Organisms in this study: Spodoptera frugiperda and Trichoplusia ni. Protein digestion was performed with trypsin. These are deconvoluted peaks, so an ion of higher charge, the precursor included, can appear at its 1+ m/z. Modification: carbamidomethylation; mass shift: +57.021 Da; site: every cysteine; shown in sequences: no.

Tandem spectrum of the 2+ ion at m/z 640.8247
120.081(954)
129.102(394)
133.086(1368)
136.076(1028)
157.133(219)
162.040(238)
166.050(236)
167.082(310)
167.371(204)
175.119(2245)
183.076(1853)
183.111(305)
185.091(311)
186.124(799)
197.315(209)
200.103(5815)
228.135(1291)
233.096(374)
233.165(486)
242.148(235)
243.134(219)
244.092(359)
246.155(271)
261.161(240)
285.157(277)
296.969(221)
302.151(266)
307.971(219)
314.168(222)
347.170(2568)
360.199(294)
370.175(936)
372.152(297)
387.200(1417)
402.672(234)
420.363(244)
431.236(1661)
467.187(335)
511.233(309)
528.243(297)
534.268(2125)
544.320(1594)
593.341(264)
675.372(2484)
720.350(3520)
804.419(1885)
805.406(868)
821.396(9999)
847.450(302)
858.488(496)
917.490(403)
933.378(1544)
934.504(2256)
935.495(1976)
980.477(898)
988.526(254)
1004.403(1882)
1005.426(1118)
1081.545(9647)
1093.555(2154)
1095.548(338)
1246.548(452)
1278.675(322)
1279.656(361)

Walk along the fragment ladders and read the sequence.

Precursor m/z 640.8247, charge 2+, neutral mass 1279.635 Da.

The y ladder begins at 19.018 (water plus a proton) and is read from the C-terminus:
y1 175.119: +156.101 = R
y3 387.200: +212.081 = possibly D + P (order not shown)
y4 534.268: +147.068 = F
y5 720.350: +186.082 = W
y6 821.396: +101.046 = T
y8 1081.545: +260.149 = possibly F + L/I (order not shown)
End of the y ladder to MH+: 199.10 = possibly A + Q (order not shown)

b series, read from the N-terminus, beginning at a proton (1.007):
b2 200.103: +199.096 = possibly A + Q (order not shown)
b3 347.170: +147.067 = F

Joining the ladders at b 347.170 and y 821.396: 113.08 = L/I

Partial sequence: {199.096}FLTWF{212.081}R. Leu and Ile weigh the same, so both are written L.

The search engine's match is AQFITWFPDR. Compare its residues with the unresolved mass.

- AQ: calculated 199.096, observed 199.096
- PD: calculated 212.080, observed 212.081
Total: 1279.635 Da calculated, 1279.635 Da from the precursor.

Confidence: confident, 99%
Peak labels: 120.081 [Imm-F], 175.119 [y1], 183.076 [b2-NH3], 200.103 [b2], 233.165 [internal FI-CO], 261.161 [internal FI], 347.170 [b3], 370.175 [y3-NH3], 387.200 [y3], 534.268 [y4], 720.350 [y5], 821.396 [y6], 1081.545 [y8]